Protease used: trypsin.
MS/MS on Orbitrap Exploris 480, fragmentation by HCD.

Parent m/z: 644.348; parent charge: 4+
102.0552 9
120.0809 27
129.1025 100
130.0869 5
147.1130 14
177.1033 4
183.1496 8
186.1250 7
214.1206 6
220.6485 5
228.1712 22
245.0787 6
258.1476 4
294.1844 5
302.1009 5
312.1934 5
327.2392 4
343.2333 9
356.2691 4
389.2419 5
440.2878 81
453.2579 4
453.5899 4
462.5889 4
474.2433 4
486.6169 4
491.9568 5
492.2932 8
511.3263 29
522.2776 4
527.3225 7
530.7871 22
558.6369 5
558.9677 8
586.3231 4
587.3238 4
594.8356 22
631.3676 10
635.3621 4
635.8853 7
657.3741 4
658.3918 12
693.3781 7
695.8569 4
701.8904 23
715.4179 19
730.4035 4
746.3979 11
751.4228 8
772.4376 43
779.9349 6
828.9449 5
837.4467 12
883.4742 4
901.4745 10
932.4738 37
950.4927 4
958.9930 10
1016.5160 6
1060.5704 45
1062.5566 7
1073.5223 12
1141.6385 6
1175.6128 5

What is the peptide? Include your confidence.
KVVAEKYGKDAVNVGDEGGFAPPVK
How sure: 0.99

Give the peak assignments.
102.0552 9 E immonium
120.0809 27 F immonium
129.1025 100 y1-H2O
130.0869 5 y1-NH3
147.1130 14 y1
177.1033 4 unassigned
183.1496 8 unassigned
186.1250 7 GK internal
214.1206 6 VN internal
220.6485 5 y4++
228.1712 22 b2
245.0787 6 DE internal
258.1476 4 EK internal
294.1844 5 PPV internal
302.1009 5 GDE internal
312.1934 5 unassigned
327.2392 4 b3
343.2333 9 y3
356.2691 4 unassigned
389.2419 5 unassigned
440.2878 81 y4
453.2579 4 unassigned
453.5899 4 unassigned
462.5889 4 unassigned
474.2433 4 unassigned
486.6169 4 unassigned
491.9568 5 unassigned
492.2932 8 unassigned
511.3263 29 y5
522.2776 4 unassigned
527.3225 7 b5
530.7871 22 unassigned
558.6369 5 b16+++
558.9677 8 b16+++ 13C
586.3231 4 b11-H2O++
587.3238 4 unassigned
594.8356 22 unassigned
631.3676 10 unassigned
635.3621 4 unassigned
635.8853 7 unassigned
657.3741 4 unassigned
658.3918 12 y6
693.3781 7 b13-NH3++
695.8569 4 unassigned
701.8904 23 b13++
715.4179 19 y7
730.4035 4 unassigned
746.3979 11 unassigned
751.4228 8 b14++
772.4376 43 y8
779.9349 6 b15++
828.9449 5 b16-NH3++
837.4467 12 b16++
883.4742 4 y9-H2O
901.4745 10 y9
932.4738 37 unassigned
950.4927 4 unassigned
958.9930 10 b19++
1016.5160 6 y10
1060.5704 45 unassigned
1062.5566 7 unassigned
1073.5223 12 y11
1141.6385 6 unassigned
1175.6128 5 unassigned
Likely co-fragmented peptide: VKKWDLELEK (2+, m/z 644.37): 356.27 (b3); 389.24 (y3); 631.37 (y5); 657.37 (b5); 746.40 (y6); 932.47 (y7); 1060.57 (y8)